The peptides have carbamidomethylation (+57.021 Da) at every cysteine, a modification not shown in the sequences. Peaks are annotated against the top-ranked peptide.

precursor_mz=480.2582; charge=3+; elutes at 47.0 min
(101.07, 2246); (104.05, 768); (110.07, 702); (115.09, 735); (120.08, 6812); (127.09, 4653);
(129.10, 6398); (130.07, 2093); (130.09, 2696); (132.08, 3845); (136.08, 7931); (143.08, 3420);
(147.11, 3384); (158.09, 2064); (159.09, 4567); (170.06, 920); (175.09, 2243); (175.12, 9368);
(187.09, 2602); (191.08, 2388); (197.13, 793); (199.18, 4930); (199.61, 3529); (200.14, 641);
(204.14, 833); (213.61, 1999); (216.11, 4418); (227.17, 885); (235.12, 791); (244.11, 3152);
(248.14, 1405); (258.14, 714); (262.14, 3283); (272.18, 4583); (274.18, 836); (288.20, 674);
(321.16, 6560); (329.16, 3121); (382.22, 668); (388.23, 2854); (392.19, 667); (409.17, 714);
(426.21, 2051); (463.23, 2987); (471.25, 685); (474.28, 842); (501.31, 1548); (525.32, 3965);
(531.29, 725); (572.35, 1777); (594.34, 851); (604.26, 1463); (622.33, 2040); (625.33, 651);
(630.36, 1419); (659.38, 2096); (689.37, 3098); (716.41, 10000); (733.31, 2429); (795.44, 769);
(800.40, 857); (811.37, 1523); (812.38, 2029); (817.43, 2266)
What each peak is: y1 175.12; y3 474.28; y5 689.37; y6 817.43; b3 329.16; b4 426.21; b4^2 213.61; b5^2 262.14; b6 622.33; y1-NH3 158.09; y6-NH3 800.40; a6 594.34; imm. Q 101.07; imm. W 159.09
Best hit: DRGPPVQSQIWR, probability 99%
Elemental formula: C63H99N21O18
Monoisotopic mass: 1437.7477 Da
Backbone bonds with an ion: 7 of 11
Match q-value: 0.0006
Order not shown by the fragments: D1-G3, S8-Q9, I10-W11

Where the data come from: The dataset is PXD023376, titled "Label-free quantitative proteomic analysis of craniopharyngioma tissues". The sample originates from Homo sapiens. Experimental condition: material: tumor tissue; clinical group: adamantinomatous craniopharyngioma. Cleaved with trypsin. MS instrument: Q Exactive Plus | fragmentation: HCD.